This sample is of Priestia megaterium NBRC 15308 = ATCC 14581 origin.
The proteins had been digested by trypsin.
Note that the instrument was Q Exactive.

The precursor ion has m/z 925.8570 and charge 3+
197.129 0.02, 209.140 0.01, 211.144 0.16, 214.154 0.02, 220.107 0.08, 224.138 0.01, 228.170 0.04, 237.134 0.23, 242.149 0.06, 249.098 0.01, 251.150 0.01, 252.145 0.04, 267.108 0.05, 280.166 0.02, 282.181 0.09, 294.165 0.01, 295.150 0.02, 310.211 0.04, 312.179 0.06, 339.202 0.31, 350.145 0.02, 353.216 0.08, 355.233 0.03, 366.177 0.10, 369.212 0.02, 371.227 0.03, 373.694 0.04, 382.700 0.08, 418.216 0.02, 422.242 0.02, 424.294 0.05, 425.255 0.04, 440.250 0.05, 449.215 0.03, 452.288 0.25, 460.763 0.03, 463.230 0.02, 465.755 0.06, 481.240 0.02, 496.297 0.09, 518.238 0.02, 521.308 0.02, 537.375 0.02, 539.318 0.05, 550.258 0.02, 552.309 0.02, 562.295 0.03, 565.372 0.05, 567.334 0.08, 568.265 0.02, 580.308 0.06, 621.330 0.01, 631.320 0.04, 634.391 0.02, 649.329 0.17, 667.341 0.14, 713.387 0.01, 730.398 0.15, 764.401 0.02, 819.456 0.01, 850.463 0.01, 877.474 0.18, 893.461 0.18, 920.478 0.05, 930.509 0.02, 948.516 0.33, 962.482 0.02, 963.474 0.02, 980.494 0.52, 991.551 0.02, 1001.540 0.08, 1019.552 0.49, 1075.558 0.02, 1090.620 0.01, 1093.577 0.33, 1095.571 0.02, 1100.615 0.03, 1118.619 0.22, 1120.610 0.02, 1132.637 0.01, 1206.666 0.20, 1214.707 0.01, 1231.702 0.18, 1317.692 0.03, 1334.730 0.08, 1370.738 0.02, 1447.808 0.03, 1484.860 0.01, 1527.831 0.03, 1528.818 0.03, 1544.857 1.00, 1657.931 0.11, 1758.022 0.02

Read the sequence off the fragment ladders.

The precursor ion at m/z 925.8570 carries charge 3+, so its neutral mass is 2774.549 Da.

y ladder, starting at 19.018 for water plus a proton, read from the C-terminus:
y2 312.179: +293.161 = possibly H + R
y4 496.297: +184.118 = possibly A + L/I
y5 567.334: +71.037 = A
y6 730.398: +163.064 = Y
y7 893.461: +163.063 = Y
y8 980.494: +87.033 = S
y9 1093.577: +113.083 = L/I
y10 1206.666: +113.089 = L/I
y11 1334.730: +128.064 = Q
y12 1447.808: +113.078 = L/I
y13 1544.857: +97.049 = P
y14 1657.931: +113.074 = L/I
Step from the last y ion to MH+: 1117.63 = unidentified residues

The b-ion series, read from the N-terminus, with a start of 1.007 (one proton):
b2 237.134: +236.127 = possibly H + V
b3 366.177: +129.043 = E
b5 580.308: +214.131 = possibly L/I + T
b6 667.341: +87.033 = S
b8 877.474: +210.133 = possibly L/I + P
b9 948.516: +71.042 = A
b10 1019.552: +71.036 = A
b11 1118.619: +99.067 = V
b12 1231.702: +113.083 = L/I

From these steps alone: (236.127 Da)E(214.131 Da)S(210.133 Da)AAVLPLQLLSYYA(184.118 Da)(293.161 Da). L = Leu or Ile.

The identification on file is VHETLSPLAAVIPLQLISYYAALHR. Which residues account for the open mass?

VH accounts for the 236.127 gap (calc. 236.127).
TL accounts for the 214.131 gap (calc. 214.132).
PL accounts for the 210.133 gap (calc. 210.137).
AL accounts for the 184.118 gap (calc. 184.121).
HR accounts for the 293.161 gap (calc. 293.160).
Calculated mass 2774.548 Da; observed 2774.549 Da.

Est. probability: 0.99
Assigned peaks:
a2 209.140
internal-PL 211.144
internal-LQ-CO 214.154
b2 237.134
internal-LQ 242.149
internal-HE-H2O 249.098
internal-LH 251.150
internal-HE 267.108
internal-PLA 282.181
y2-H2O 294.165
y2-NH3 295.150
internal-VIP 310.211
y2 312.179
internal-PLQ 339.202
internal-PLAA 353.216
internal-LQL 355.233
b3 366.177
internal-SPLA 369.212
b7-H2O^2 373.694
b7^2 382.700
b4-H2O 449.215
internal-IPLQ 452.288
b9-H2O^2 465.755
internal-HETL 481.240
y4 496.297
a5 552.309
b5-H2O 562.295
internal-PLQLI 565.372
y5 567.334
b5 580.308
b6-H2O 649.329
b6 667.341
y6 730.398
b8 877.474
y7 893.461
b9-H2O 930.509
b9 948.516
y8-H2O 962.482
y8-NH3 963.474
y8 980.494
a10 991.551
b10-H2O 1001.540
b10 1019.552
y9-H2O 1075.558
a11 1090.620
y9 1093.577
b11-H2O 1100.615
b11 1118.619
y10 1206.666
b12 1231.702
y11-NH3 1317.692
y11 1334.730
y12 1447.808
y13-NH3 1527.831
y13 1544.857
y14 1657.931